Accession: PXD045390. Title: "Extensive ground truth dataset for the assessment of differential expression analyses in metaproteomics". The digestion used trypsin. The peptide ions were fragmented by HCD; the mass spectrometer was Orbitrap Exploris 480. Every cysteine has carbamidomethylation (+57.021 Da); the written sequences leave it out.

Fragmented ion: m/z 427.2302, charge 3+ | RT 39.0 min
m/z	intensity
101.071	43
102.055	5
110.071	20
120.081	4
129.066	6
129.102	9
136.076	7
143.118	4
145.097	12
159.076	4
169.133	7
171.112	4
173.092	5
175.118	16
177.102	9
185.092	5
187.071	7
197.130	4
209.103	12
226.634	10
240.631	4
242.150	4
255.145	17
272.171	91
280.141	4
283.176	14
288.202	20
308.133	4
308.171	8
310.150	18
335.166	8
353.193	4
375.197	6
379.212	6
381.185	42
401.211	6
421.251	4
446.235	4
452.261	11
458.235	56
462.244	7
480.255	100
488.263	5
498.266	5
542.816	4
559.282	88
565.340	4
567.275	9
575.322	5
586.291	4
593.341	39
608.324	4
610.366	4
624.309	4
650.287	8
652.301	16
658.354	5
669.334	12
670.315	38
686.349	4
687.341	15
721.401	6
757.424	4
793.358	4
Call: TAHAVIQTGEPR, probability 99%
Mods: none; Elemental formula: C54H90N18O18; Theoretical neutral mass: 1278.6680 Da; Share of listed intensity explained: 78%; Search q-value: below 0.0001
Peak identities: 101.071 imm Q, 102.055 imm E, 110.071 imm H, 143.118 AV-CO internal, 145.097 a(2)+, 159.076 TG internal, 171.112 AV internal, 173.092 b(2)+, 175.118 y(1)+, 187.071 GE internal, 209.103 AH internal, 240.631 b(5)++, 242.150 IQ internal, 255.145 y(2)-NH3+, 272.171 y(2)+, 280.141 y(5)++, 308.171 HAV internal, 310.150 b(3)+, 335.166 y(6)-H2O++, 353.193 a(4)+, 381.185 b(4)+, 401.211 y(3)+, 452.261 a(5)+, 458.235 y(4)+, 462.244 b(5)-H2O+, 480.255 b(5)+, 559.282 y(5)+, 565.340 a(6)+, 593.341 b(6)+, 669.334 y(6)-H2O+, 670.315 y(6)-NH3+, 687.341 y(6)+, 721.401 b(7)+